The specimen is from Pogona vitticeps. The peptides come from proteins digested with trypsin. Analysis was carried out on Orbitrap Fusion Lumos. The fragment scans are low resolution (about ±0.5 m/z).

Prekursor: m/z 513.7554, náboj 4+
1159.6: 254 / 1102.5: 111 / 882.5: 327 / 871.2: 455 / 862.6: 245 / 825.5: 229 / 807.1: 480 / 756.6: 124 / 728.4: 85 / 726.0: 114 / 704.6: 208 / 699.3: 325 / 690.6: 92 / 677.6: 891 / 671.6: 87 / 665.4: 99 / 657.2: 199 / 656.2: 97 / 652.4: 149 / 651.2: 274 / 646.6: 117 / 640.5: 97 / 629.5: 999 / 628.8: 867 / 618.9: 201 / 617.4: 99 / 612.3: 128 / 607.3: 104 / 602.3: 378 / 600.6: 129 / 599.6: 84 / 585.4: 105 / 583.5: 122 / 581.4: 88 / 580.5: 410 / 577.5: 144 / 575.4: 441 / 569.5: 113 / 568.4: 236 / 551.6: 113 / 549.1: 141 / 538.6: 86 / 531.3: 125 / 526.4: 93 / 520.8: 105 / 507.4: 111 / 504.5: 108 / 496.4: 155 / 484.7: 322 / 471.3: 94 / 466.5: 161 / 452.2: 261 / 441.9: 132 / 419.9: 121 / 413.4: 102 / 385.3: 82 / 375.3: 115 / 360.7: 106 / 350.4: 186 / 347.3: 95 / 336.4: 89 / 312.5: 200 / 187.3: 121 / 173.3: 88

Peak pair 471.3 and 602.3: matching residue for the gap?
The spacing of 131.0 matches methionine (M), whose residue mass is 131.0.

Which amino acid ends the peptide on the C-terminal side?
Residue: arginine (R).

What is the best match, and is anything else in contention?
VKQDMPPPGGYGPFDYKR (high, 99%)

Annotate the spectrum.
{"350.4": "b6 2+", "413.4": "y6 2+", "419.9": "y11 3+", "441.9": "y7 2+", "452.2": "y12 3+", "471.3": "b4", "484.7": "y13 3+", "504.5": "b10 2+", "580.5": "y10 2+", "602.3": "b5", "628.8": "y11 2+", "677.6": "y12 2+", "699.3": "b6", "726.0": "y13 2+", "728.4": "y5", "825.5": "y6", "882.5": "y7", "1102.5": "y9", "1159.6": "y10"}